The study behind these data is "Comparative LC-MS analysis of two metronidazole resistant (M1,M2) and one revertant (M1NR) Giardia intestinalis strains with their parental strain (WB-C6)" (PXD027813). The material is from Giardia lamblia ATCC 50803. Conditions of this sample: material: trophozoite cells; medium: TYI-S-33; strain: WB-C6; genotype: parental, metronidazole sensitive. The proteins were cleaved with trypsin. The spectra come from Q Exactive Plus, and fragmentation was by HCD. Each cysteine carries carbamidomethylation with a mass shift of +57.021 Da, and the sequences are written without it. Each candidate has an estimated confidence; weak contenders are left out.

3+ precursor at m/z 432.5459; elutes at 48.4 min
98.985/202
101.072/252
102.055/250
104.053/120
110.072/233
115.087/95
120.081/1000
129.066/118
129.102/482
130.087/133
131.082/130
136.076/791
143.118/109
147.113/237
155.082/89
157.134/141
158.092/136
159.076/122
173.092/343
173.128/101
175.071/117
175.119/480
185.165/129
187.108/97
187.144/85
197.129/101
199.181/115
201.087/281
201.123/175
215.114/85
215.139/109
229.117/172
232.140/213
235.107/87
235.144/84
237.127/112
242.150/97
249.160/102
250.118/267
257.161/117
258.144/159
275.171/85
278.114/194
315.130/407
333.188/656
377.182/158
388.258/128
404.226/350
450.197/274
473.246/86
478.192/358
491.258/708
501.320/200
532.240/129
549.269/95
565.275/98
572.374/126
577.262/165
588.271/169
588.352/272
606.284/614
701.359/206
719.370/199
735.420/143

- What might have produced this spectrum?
    AENYVLDSATGR [99%]

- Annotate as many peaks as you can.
  175.119 [y1 +R]; 232.140 [y2 +G]; 333.188 [y3 +T]; 404.226 [y4 +A]; 491.258 [y5 +S]; 606.284 [y6 +D]; 719.370 [y7 +L]; 201.087 [b2 +AE]; 315.130 [b3 +N]; 478.192 [b4 +Y]; 577.262 [b5 +V]; 158.092 [y1-NH3]; 215.114 [y2-NH3]; 473.246 [y5-H2O]; 237.127 [y5-H2O^2]; 588.271 [y6-H2O]; 701.359 [y7-H2O]; 173.092 [a2]; 450.197 [a4]; 549.269 [a5]; 131.082 [int. SA-CO]; 159.076 [int. SA]; 201.123 [int. LD-CO]; 229.117 [int. LD]; 250.118 [int. NY-CO]; 278.114 [int. NY]; 377.182 [int. NYV]; 102.055 [Imm-E]; 136.076 [Imm-Y]

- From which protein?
  Ankyrin repeat protein 1 (GL50803_0017060, A8B820, Giardia intestinalis), residues 425 to 436.